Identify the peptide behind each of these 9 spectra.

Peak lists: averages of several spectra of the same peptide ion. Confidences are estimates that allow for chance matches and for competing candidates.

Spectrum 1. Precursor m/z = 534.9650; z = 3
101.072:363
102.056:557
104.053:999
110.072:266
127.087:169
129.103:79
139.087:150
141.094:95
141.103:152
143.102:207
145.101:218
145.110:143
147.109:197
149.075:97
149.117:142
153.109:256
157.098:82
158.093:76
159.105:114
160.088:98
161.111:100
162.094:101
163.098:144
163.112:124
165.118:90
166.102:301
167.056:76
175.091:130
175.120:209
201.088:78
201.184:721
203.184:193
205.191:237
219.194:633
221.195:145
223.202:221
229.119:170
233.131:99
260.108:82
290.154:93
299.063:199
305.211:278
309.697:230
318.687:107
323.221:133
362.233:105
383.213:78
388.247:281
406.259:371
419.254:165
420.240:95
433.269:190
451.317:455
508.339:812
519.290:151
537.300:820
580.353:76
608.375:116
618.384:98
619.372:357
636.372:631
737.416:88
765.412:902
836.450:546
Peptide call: [iTRAQ8plex]-TMVEAMQGK[iTRAQ8plex], probability 99%
Calculated mass: 1601.8731 Da; Bond coverage: 7 of 8; From protein: Periplasmic beta-glucosidase (bglX, P33363)
Assignments:
y1	451.317
y2	508.339
b1	406.259
b2	537.300
b3	636.372
b4	765.412
b5	836.450
y3-H2O	618.384
y3-NH3	619.372
b2-H2O	519.290
a3	608.375
a4	737.416
imm. Q	101.072
imm. E	102.056
imm. M	104.053
whole tag	305.211

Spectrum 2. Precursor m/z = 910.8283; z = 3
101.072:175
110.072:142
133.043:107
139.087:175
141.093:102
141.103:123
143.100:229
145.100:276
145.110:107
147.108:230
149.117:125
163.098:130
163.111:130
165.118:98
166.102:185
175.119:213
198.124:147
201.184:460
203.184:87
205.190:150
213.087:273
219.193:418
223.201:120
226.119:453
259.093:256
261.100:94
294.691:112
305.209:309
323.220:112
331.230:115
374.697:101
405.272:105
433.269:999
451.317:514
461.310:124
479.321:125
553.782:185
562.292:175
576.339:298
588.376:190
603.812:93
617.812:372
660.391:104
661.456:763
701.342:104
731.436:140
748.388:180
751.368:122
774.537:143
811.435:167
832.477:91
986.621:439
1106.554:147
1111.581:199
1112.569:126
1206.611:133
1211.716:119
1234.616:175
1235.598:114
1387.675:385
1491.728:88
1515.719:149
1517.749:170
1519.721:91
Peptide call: [iTRAQ8plex]-RN[Deamidated]GDMLNQPSTPQPDIPLK[iTRAQ8plex], probability 99%
Calculated mass: 2729.4632 Da; Bond coverage: 10 of 18; From protein: Uncharacterized protein YhhA (yhhA, P0ADX7)
Assignments:
y1	451.317
y3	661.456
y3 2+	331.230
y4	774.537
y6	986.621
y8	1211.716
b1	461.310
b2	576.339
b4	748.388
b4 2+	374.697
b7	1106.554
b7 2+	553.782
b8	1234.616
b8 2+	617.812
b11	1519.721
b10-NH3 2+	701.342
b11-H2O 2+	751.368
a8	1206.611
imm. Q	101.072
whole tag	305.209

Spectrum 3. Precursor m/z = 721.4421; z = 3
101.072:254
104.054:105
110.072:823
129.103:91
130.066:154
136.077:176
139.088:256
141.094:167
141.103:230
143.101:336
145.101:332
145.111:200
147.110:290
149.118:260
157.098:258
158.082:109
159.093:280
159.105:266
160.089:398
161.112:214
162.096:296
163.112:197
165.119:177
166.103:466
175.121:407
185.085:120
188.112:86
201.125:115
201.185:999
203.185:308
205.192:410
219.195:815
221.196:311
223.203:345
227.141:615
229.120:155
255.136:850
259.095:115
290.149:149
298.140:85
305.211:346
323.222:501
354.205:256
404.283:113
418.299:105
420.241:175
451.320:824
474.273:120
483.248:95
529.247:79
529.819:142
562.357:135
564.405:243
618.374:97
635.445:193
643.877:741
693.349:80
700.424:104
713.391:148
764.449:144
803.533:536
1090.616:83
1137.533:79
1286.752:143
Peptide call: [iTRAQ8plex]-TRPIQASLDLQALK[iTRAQ8plex], probability 99%
Calculated mass: 2161.3044 Da; Bond coverage: 7 of 13; From protein: Alanine racemase, catabolic (dadX, P29012)
Assignments:
y1	451.320
y2	564.405
y3	635.445
b2	562.357
b7 2+	529.819
b9	1286.752
b9 2+	643.877
b10 2+	700.424
b11 2+	764.449
imm. Q	101.072
whole tag	305.211

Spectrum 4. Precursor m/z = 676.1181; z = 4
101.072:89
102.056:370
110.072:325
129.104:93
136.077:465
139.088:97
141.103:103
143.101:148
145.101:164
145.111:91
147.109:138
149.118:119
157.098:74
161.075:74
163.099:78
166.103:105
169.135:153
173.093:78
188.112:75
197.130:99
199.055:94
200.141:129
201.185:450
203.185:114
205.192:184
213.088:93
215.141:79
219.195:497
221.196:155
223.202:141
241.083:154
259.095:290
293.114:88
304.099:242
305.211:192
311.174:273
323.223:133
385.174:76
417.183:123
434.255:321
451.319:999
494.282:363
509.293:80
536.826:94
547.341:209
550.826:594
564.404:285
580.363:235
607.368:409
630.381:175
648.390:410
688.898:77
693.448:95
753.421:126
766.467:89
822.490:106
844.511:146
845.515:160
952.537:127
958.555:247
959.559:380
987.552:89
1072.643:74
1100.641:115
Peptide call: [iTRAQ8plex]-RPASEAALLYEETAESVEK[iTRAQ8plex], probability 90%
Calculated mass: 2700.4431 Da; Bond coverage: 8 of 18; From protein: Heat shock protein 15 (hslR, P0ACG8)
Assignments:
y1	451.319
y2	580.363
y4	766.467
b7	987.552
b7 2+	494.282
b8	1100.641
b8 2+	550.826
b9 2+	607.368
b10 2+	688.898
b11 2+	753.421
a7	959.559
a8	1072.643
PASE internal	385.174
imm. E	102.056
imm. Y	136.077
whole tag	305.211

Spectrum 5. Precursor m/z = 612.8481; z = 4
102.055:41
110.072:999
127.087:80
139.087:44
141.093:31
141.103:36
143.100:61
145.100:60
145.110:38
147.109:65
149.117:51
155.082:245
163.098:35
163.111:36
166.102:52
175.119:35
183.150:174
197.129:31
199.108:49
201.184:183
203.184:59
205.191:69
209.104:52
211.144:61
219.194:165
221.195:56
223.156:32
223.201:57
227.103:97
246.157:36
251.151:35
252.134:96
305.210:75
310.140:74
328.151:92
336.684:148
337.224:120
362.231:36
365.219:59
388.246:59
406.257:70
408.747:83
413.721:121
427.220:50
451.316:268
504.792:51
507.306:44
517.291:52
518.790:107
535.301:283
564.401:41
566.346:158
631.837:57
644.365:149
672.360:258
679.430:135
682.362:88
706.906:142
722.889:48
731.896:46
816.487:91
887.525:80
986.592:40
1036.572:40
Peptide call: [iTRAQ8plex]-TEHPGPLPETVVAHLDK[iTRAQ8plex], probability 99%
Calculated mass: 2447.3634 Da; Bond coverage: 13 of 16; From protein: S-adenosylmethionine decarboxylase proenzyme (speD, P0A7F6)
Assignments:
y1	451.316
y2	566.346
y3	679.430
y4	816.487
y4 2+	408.747
y5	887.525
y6	986.592
y10 2+	706.906
b1	406.257
b2	535.301
b3	672.360
b3 2+	336.684
b5 2+	413.721
b7	1036.572
b7 2+	518.790
b9 2+	631.837
b10 2+	682.362
b11 2+	731.896
b2-H2O	517.291
b11-H2O 2+	722.889
a2	507.306
a3	644.365
PG-CO internal	127.087
PG internal	155.082
PL-CO internal	183.150
PE-CO internal	199.108
AH internal	209.104
PL internal	211.144
HL-CO internal	223.156
PE internal	227.103
HL internal	251.151
PGP internal	252.134
PET-H2O internal	310.140
PET internal	328.151
PGPL internal	365.219
PETV internal	427.220
imm. E	102.055
imm. H	110.072
whole tag	305.210

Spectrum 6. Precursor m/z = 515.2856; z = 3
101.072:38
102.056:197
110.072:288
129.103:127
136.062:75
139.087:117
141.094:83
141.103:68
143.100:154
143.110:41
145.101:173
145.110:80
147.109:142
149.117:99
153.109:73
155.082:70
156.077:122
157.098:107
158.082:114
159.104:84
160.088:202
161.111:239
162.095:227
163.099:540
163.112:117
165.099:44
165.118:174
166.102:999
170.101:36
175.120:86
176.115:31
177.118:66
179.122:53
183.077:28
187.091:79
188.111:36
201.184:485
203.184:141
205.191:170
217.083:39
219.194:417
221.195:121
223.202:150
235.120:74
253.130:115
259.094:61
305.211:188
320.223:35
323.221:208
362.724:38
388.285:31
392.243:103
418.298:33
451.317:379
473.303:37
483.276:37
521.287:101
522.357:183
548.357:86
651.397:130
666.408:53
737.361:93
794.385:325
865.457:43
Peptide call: [iTRAQ8plex]-SETDGVEAK[iTRAQ8plex], probability 90%
Calculated mass: 1542.8351 Da; Bond coverage: 7 of 8; From protein: Protein YciE (yciE, P21363)
Assignments:
y1	451.317
y2	522.357
y3	651.397
b1	392.243
b2	521.287
b4	737.361
b5	794.385
imm. E	102.056
whole tag	305.211

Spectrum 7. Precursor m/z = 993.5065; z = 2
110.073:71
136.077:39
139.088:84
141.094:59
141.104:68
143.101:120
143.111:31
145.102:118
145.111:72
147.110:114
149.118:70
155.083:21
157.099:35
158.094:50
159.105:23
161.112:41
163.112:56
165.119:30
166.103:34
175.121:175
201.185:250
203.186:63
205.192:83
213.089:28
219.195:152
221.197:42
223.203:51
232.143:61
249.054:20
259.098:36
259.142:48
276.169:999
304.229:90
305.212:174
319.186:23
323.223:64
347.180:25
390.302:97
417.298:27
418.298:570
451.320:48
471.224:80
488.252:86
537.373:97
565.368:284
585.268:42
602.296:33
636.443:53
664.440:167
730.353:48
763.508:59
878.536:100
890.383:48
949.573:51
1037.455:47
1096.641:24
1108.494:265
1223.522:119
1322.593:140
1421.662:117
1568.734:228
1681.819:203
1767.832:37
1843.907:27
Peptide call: [iTRAQ8plex]-LFVVDAFC[Carbamidomethyl]GANPDTR, probability 99%
Calculated mass: 1984.9984 Da; Bond coverage: 12 of 14; From protein: Phosphoenolpyruvate carboxykinase (ATP) (pckA, P22259)
Assignments:
y1	175.121
y2	276.169
y4	488.252
y5	602.296
y7	730.353
y8	890.383
y9	1037.455
y10	1108.494
y11	1223.522
y12	1322.593
y13	1421.662
y14	1568.734
b1	418.298
b2	565.368
b3	664.440
b4	763.508
b5	878.536
b6	949.573
b7	1096.641
y1-NH3	158.094
y2-NH3	259.142
y4-NH3	471.224
y5-NH3	585.268
a1	390.302
a2	537.373
a3	636.443
PD internal	213.089
whole tag	305.212

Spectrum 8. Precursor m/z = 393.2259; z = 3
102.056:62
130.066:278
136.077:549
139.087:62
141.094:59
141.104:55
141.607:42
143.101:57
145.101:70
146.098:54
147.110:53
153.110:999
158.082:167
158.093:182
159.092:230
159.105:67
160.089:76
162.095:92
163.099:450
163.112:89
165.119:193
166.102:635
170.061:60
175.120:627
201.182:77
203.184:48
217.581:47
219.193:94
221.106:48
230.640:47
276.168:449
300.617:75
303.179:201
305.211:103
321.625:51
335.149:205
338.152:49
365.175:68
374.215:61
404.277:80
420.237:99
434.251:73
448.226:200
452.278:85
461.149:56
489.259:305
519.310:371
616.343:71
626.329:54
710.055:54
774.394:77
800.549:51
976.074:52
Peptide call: [iTRAQ8plex]-VDAVWQR, probability 99%
Calculated mass: 1176.6558 Da; Bond coverage: 5 of 6; From protein: Dipeptidyl carboxypeptidase (dcp, P24171)
Assignments:
y1	175.120
y2	303.179
y3	489.259
y6	774.394
b2	519.310
y1-NH3	158.093
imm. W	159.092
whole tag	305.211

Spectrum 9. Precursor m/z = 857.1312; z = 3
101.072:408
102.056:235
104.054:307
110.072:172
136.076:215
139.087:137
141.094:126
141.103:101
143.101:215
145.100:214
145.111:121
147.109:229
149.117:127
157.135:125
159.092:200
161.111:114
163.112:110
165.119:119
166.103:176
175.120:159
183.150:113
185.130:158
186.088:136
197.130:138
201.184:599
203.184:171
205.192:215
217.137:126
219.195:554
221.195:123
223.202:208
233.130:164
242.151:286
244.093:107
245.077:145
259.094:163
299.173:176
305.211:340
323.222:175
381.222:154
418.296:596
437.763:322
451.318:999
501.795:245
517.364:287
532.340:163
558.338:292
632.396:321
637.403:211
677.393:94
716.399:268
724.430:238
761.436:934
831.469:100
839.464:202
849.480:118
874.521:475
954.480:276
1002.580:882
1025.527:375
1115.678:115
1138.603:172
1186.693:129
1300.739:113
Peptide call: [iTRAQ8plex]-LVDEIQLANMLADDSWK[iTRAQ8plex], probability 99%
Calculated mass: 2568.3719 Da; Bond coverage: 16 of 16; From protein: Phosphotransferase RcsD (rcsD, P39838)
Assignments:
y1	451.318
y2	637.403
y3	724.430
y4	839.464
y5	954.480
y6	1025.527
y7	1138.603
b1	418.296
b2	517.364
b3	632.396
b4	761.436
b5	874.521
b6	1002.580
b7	1115.678
b8	1186.693
b9	1300.739
LA-CO internal	157.135
LA internal	185.130
AN internal	186.088
IQ internal	242.151
DE internal	245.077
LAN internal	299.173
imm. Q	101.072
imm. E	102.056
imm. M	104.054
imm. W	159.092
whole tag	305.211

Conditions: Source species: Escherichia coli. The fragmentation method was HCD.